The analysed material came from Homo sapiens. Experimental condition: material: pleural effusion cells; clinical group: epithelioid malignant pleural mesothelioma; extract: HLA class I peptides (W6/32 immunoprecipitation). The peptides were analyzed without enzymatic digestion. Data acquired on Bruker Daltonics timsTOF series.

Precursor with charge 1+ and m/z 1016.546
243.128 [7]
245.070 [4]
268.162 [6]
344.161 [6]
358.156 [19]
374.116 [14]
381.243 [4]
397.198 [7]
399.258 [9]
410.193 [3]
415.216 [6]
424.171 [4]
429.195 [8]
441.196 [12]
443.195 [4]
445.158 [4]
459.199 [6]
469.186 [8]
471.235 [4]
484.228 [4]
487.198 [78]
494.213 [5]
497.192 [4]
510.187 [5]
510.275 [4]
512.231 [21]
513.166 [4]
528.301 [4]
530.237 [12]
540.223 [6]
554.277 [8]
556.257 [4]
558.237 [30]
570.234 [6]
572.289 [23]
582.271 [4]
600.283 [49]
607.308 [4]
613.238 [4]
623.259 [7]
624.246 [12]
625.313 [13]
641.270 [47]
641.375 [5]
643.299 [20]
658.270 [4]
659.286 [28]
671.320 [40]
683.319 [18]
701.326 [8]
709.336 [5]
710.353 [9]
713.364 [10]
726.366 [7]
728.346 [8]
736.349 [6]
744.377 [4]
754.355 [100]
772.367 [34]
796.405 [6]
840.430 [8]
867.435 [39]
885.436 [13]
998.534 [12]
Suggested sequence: EEVEITALI
Certainty: low, 50%
Not ruled out: IEDEIATIL (very low, 35%)
Another sequence also explains some of the peaks.
Measured neutral mass: 1015.539 Da
Annotated peaks under the best match: 243.128 [int. EI] | 358.156 [b3] | 399.258 [y4-H2O] | 415.216 [int. EITA] | 459.199 [a4] | 469.186 [b4-H2O] | 471.235 [int. EVEI] | 487.198 [b4] | 572.289 [a5] | 582.271 [b5-H2O] | 600.283 [b5] | 641.375 [y6-H2O] | 683.319 [b6-H2O] | 701.326 [b6] | 744.377 [a7] | 754.355 [b7-H2O] | 772.367 [b7] | 867.435 [b8-H2O] | 885.436 [b8] | 998.534 [precursor-H2O]